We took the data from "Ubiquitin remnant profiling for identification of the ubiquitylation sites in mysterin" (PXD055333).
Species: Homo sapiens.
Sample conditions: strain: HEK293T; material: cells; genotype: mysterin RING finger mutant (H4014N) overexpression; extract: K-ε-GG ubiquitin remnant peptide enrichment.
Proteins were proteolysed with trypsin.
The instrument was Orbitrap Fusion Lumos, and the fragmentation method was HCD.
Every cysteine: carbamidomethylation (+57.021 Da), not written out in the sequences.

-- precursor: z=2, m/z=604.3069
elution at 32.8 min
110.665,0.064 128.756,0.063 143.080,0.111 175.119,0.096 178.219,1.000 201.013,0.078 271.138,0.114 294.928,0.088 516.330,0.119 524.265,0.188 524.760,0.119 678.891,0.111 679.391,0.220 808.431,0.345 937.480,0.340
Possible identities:
- AAQEEYVK[GG]R | 99%
PTMs: a diglycine remnant of ubiquitin on K8
Elemental formula: C51H82N16O18
Calculated mass: 1206.5993 Da
Organism: Homo sapiens
Precursor neutral mass: 1206.599 Da
Ions assigned: 808.431 [y5] | 937.480 [y6] | 679.391 [y4] | 524.265 [y7-H2O²⁺] | 516.330 [y3] | 524.760 [y7-NH3²⁺] | 271.138 [b3] | 143.080 [b2] | 175.119 [y1]